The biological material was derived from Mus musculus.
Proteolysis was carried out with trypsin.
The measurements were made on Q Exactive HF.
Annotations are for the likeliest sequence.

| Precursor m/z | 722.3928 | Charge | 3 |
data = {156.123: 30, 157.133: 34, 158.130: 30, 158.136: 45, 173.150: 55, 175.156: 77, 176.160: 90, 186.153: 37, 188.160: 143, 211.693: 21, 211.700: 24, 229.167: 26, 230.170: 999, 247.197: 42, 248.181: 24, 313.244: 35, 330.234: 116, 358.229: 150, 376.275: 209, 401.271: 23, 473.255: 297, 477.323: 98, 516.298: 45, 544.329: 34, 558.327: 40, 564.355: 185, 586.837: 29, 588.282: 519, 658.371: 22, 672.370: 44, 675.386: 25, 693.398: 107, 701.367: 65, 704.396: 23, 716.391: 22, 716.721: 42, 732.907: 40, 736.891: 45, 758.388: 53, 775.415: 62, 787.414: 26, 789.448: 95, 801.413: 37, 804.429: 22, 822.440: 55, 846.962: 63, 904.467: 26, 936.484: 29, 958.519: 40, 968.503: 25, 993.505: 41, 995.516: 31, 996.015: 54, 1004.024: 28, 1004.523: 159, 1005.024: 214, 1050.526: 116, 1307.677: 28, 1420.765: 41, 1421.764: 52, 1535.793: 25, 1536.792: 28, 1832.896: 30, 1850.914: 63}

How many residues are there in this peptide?
Number of residues: 14.

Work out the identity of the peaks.
376.275 is y1 +K[+229.1629], 477.323 is y2 +T, 564.355 is y3 +S, 693.398 is y4 +E, 822.440 is y5 +E, 936.484 is y6 +N, 993.505 is y7 +G, 1050.526 is y8 +G, 704.396 is y9^2+ +K[+229.1629], 732.907 is y10^2+ +G, 789.448 is y11^2+ +L, 846.962 is y12^2+ +D, 904.467 is y13^2+ +D, 358.229 is b1 +[+229.1629]-Q, 473.255 is b2 +D, 588.282 is b3 +D, 701.367 is b4 +L, 758.388 is b5 +G, 558.327 is b6^2+ +K[+229.1629], 586.837 is b7^2+ +G, 672.370 is b9^2+ +GN, 736.891 is b10^2+ +E, 801.413 is b11^2+ +E, 675.386 is y4-H2O, 804.429 is y5-H2O, 330.234 is a1, 716.391 is p-H2O^3+, 716.721 is p-NH3^3+, 230.170 is intact tag

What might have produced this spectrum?
- [+229.1629]-QDDLGK[+229.1629]GGNEESTK[+229.1629] 99%

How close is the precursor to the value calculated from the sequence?
m/z (calc) = 722.3933; error = -0.7 ppm.